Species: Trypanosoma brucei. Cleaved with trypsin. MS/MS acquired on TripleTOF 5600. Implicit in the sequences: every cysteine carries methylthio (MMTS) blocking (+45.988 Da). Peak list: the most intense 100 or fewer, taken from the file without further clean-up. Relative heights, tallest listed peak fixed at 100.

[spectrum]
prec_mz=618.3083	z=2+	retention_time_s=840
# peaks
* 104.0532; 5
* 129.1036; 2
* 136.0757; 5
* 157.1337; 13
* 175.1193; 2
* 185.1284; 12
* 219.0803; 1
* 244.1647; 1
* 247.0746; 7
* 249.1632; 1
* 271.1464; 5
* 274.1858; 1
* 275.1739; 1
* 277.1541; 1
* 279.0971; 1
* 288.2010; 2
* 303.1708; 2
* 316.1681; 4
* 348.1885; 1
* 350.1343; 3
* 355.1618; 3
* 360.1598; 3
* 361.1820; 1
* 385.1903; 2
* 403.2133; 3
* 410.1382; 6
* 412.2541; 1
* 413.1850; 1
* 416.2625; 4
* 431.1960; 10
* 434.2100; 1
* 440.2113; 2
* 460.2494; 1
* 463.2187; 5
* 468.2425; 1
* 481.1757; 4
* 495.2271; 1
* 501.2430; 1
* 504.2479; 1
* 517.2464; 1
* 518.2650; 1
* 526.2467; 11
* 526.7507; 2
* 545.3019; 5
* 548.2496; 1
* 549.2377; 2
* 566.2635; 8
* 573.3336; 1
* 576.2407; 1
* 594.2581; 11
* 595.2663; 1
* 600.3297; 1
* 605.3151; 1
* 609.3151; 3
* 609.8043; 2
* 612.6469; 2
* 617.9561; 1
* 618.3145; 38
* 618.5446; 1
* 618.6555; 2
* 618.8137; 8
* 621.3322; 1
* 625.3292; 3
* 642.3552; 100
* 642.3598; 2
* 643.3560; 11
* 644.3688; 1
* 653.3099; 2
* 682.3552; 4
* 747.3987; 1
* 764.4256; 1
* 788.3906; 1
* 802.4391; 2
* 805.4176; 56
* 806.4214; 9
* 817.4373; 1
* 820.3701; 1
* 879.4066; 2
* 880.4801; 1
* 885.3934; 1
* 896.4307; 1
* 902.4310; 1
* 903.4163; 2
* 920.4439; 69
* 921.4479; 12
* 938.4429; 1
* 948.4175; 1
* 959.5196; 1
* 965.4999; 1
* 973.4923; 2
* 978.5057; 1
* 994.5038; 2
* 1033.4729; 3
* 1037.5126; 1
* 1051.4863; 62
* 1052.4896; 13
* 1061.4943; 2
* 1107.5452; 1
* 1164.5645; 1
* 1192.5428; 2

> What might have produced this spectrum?
1. ALMDYPEQIR 99%

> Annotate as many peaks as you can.
104.0532 imm. M, 136.0757 imm. Y, 157.1337 a2, 175.1193 y1, 185.1284 b2, 219.0803 int. MD-CO, 247.0746 int. MD, 279.0971 int. DY, 288.2010 y2, 316.1681 b3, 355.1618 int. PEQ, 360.1598 int. LMD, 403.2133 y6++, 410.1382 int. MDY, 413.1850 b4-H2O, 416.2625 y3, 431.1960 b4, 468.2425 int. PEQI, 517.2464 y8-H2O++, 526.2467 y8++, 526.7507 y8++ isotope, 545.3019 y4, 566.2635 a5, 576.2407 b5-H2O, 594.2581 b5, 595.2663 b5 isotope, 625.3292 y5-NH3, 642.3552 y5, 643.3560 y5 isotope, 788.3906 y6-NH3, 805.4176 y6, 806.4214 y6 isotope, 902.4310 y7-H2O, 903.4163 y7-NH3, 920.4439 y7, 921.4479 y7 isotope, 948.4175 b8, 1033.4729 y8-H2O, 1051.4863 y8, 1052.4896 y8 isotope, 1061.4943 b9, 1164.5645 y9

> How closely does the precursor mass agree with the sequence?
The expected m/z is 618.3081, making the error +0.4 ppm.

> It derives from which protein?
Elongation factor 2 (Tb10.70.2650, Q38BE4), residues 11 to 20.

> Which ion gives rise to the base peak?
m/z 642.3552 is labelled y5, which refers to the last 5 residues (PEQIR), charge 1+.

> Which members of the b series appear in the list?
b2, b3, b4, b5, b8 and b9.